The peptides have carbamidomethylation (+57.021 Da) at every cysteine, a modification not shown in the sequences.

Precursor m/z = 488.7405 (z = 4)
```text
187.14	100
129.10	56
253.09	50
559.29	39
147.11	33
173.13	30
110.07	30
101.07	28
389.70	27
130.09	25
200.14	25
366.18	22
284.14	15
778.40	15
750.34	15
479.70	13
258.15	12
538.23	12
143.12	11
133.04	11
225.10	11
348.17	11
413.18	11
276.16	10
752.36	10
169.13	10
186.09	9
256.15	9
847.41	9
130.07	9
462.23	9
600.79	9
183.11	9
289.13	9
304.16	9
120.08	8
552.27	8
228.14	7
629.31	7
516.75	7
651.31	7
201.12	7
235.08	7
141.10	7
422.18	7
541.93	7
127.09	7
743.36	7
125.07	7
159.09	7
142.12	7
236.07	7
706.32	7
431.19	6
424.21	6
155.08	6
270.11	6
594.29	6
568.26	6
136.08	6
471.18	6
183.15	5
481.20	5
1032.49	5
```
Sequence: TLDHLDGPAGQCKPWEK
Probability: 0.99
Alternatives: none in contention
Mods: only the fixed ones | Formula: C85H130N24O27S | Precursor error: +3.6 ppm | Bond coverage: 10 of 16 | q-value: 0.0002 | Source protein: Complement component C7 (CO7, B5X0R1) | Location: 692-708 | Measured neutral mass: 1950.933 Da | Stretches of unproven order: T1-H4, L5-D6, G10-Q11, C12-K13
Explained peaks:
187.14  a2
129.10  y1-H2O
559.29  y4
147.11  y1
110.07  Imm-H
101.07  Imm-Q
130.09  y1-NH3
366.18  LDH internal
258.15  y2-H2O
133.04  Imm-C(cam)
348.17  b6^2+
413.18  PWE internal
276.16  y2
752.36  b7
847.41  y6
130.07  y2-NH3^2+
462.23  y3
600.79  y10^2+
552.27  y9^2+
629.31  y11^2+
516.75  y8^2+
651.31  precursor^3+
743.36  y13^2+
159.09  Imm-W
424.21  y6^2+
270.11  DGP internal
481.20  DHLD internal
1032.49  y8

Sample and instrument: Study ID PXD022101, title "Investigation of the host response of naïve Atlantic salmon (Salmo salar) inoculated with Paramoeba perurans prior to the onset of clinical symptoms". Sample: Salmo salar. Conditions of this sample: material: blood serum. Digested with trypsin. Instrument = Q Exactive; fragmentation = HCD.